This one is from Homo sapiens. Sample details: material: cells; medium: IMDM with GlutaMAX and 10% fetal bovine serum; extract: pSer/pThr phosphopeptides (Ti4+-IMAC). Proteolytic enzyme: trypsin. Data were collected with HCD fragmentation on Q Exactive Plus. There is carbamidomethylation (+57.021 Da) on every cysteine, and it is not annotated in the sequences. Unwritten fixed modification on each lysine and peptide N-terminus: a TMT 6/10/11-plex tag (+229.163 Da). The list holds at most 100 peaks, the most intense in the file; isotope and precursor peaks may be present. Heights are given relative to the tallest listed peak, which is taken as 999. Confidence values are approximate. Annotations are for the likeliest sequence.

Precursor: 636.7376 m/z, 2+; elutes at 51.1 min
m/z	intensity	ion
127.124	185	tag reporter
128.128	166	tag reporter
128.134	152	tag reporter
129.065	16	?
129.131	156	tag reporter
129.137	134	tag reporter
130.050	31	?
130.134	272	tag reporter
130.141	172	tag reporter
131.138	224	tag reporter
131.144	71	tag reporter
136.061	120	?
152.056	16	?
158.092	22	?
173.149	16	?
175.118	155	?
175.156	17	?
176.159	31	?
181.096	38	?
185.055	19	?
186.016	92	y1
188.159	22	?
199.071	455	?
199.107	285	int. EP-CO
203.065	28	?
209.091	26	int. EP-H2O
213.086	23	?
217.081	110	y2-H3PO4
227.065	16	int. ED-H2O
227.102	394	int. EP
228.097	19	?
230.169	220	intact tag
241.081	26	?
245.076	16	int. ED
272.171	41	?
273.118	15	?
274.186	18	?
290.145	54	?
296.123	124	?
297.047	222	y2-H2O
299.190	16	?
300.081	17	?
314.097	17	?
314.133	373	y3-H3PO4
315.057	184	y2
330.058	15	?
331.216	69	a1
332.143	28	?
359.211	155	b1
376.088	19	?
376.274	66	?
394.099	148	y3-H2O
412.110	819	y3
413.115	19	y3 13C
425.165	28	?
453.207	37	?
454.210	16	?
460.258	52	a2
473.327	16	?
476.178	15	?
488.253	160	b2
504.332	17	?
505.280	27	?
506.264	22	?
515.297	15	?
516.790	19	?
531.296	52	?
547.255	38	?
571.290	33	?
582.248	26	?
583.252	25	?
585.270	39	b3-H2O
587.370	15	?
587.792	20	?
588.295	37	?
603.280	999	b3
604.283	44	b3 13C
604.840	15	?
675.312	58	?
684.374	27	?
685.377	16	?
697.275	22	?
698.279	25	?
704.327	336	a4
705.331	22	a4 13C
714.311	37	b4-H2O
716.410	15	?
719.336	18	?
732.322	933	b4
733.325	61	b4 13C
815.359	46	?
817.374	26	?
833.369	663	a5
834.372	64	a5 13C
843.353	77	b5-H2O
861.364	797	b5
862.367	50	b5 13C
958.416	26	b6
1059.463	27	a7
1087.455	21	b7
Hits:
- EEDEEPES(+79.97) (firm, 99%)
Modifications: phosphorylation on S8 | Chemical formula: C45[13C]4H75N9[15N]O27P | Precursor mass error: -3.0 ppm | Explained intensity: 80% | Backbone bonds with an ion: 7 of 7 | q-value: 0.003 | From protein: Nuclear ubiquitous casein and cyclin-dependent kinase substrate 1 (NUCKS1, Q9H1E3) | Residues: 207-214 | Species: Homo sapiens | Observed mass: 1271.461 Da | Order not shown by the fragments: none